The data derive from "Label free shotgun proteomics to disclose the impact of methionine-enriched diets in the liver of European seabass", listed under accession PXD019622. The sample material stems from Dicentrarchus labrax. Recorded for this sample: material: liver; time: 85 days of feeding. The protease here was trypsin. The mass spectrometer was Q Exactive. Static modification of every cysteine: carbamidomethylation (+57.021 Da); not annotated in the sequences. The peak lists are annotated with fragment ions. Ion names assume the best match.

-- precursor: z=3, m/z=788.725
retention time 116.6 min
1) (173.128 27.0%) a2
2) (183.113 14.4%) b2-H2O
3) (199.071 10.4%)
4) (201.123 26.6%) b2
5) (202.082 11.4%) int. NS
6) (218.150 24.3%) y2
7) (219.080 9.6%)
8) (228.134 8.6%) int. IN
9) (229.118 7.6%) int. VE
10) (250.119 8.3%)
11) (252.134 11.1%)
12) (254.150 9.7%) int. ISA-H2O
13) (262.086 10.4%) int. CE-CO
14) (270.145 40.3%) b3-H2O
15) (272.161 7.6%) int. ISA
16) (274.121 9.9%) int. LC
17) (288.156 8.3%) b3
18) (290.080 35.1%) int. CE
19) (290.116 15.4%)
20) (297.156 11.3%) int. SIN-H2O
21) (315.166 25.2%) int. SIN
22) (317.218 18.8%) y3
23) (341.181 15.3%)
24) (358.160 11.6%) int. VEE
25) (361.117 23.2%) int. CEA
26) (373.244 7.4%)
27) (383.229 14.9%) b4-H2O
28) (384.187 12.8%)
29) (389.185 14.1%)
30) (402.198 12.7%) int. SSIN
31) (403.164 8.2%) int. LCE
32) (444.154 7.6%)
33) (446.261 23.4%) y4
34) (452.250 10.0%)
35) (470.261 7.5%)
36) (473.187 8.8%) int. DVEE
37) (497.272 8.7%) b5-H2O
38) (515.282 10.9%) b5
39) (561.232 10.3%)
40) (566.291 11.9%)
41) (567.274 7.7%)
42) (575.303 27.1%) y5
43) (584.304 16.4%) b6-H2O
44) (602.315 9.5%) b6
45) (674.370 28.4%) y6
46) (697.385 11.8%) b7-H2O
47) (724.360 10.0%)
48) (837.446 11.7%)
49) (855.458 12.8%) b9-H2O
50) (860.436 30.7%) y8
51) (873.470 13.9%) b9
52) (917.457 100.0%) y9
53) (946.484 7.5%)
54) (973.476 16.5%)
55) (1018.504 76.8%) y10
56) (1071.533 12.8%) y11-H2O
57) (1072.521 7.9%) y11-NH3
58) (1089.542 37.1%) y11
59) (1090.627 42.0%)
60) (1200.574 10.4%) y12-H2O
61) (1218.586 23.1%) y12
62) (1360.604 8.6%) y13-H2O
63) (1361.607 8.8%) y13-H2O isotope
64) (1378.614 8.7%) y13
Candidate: ISSINSISALCEATGADVEEVAK [99%]
Chemical formula: C98H166N26O39S | Monoisotopic mass: 2363.1526 Da | Explained intensity: 78% | Bond coverage: 16 of 22 | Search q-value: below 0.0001 | Species: Dicentrarchus labrax | Measured neutral mass: 2363.153 Da | Order taken from the database: I1-S2, I4-N5, I7-A9, A16-D17, A22-K23